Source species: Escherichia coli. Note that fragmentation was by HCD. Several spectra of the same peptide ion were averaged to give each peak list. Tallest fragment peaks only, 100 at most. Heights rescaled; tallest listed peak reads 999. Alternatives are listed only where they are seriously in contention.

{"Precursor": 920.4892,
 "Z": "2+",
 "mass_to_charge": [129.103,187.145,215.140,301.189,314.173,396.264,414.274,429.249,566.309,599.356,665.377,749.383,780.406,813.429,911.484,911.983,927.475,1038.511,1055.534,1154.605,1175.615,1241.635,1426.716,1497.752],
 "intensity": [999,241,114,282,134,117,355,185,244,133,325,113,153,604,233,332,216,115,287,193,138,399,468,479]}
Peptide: TLKAGQSVQFDVHQGPK
Probability: 99%
Formula: C81H130N24O25
Calculated mass: 1838.9639 Da
Source protein: Cold shock-like protein CspD (cspD, P0A968)
Protein positions: 41-57
Taxon: Escherichia coli
Interpreted peaks: y(1)-H2O 129.103 | a(2) 187.145 | b(2) 215.140 | y(3) 301.189 | b(4)-H2O 396.264 | b(4) 414.274 | y(4) 429.249 | y(5) 566.309 | b(6) 599.356 | y(6) 665.377 | y(14)²⁺ 749.383 | y(7) 780.406 | y(15)²⁺ 813.429 | parent-H2O²⁺ 911.484 | parent-NH3²⁺ 911.983 | y(8) 927.475 | y(9)-NH3 1038.511 | y(9) 1055.534 | y(10) 1154.605 | b(11) 1175.615 | y(11) 1241.635 | y(13) 1426.716 | y(14) 1497.752